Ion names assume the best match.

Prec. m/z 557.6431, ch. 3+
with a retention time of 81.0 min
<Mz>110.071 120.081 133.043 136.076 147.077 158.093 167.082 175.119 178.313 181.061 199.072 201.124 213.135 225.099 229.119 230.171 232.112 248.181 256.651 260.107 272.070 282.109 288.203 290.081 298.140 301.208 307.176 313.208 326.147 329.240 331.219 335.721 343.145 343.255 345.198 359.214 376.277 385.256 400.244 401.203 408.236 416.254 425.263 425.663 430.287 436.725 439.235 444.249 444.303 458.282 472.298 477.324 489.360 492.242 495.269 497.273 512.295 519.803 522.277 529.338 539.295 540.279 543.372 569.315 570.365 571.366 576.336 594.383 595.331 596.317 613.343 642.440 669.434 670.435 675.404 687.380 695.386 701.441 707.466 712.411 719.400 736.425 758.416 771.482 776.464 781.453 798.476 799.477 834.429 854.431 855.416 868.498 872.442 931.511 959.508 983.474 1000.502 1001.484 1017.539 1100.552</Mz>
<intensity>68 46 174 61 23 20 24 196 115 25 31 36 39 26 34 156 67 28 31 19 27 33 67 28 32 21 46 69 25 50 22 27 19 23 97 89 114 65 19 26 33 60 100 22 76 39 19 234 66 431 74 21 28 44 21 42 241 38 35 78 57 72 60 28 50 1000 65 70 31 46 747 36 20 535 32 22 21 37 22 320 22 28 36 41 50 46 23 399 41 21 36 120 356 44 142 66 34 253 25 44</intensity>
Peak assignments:
- y1 +R, 175.119
- y2 +I, 288.203
- y3 +H, 425.263
- y3++, 213.135
- y4 +S, 512.295
- y4++, 256.651
- y5 +T, 613.343
- y5++, 307.176
- y6 +V, 712.411
- y7 +C[+57.0215], 872.442
- y7++, 436.725
- y8 +E, 1001.484
- y9 +V, 1100.552
- b1 +[+229.1629]-D, 345.198
- b2 +I, 458.282
- b3 +L, 571.366
- b4 +V, 670.435
- b5 +E, 799.477
- b6 +C[+57.0215], 959.508
- y1-NH3, 158.093
- y3-NH3, 408.236
- y4-NH3, 495.269
- y5-H2O, 595.331
- y5-NH3, 596.317
- y6-NH3, 695.386
- y7-H2O, 854.431
- y7-NH3, 855.416
- y8-H2O, 983.474
- y8-H2O++, 492.242
- a2, 430.287
- a3, 543.372
- a4, 642.440
- a5, 771.482
- a6, 931.511
- int(VT), 201.124
- int(SH), 225.099
- int(VE), 229.119
- int(C[+57.0215]V-CO), 232.112
- int(C[+57.0215]V), 260.107
- int(EC[+57.0215]-H2O), 272.070
- int(EC[+57.0215]), 290.081
- int(TSH), 326.147
- imm. H, 110.071
- imm. C(cam), 133.043
- whole tag, 230.171
Candidates, best first:
#1 [+229.1629]-DILVEC[+57.0215]VTSHIR (confident, 99%)
Modified residues: a TMT 6/10/11-plex tag on the N-terminus and carbamidomethylation on C6
Calculated mass: 1669.9024 Da
Error: +3.0 ppm
Cleavages seen: 11 of 11
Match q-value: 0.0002
Measured neutral mass: 1669.907 Da
Order not shown by the fragments: none

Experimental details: Sample from Arabidopsis thaliana. Sample conditions: strain: Col-4; material: seedlings; genotype: wild type; medium: half-strength Murashige and Skoog, 1% sucrose, agar; fraction: 5. Proteins were cut into peptides with trypsin. Instrument: Orbitrap Fusion Lumos; fragmentation: HCD.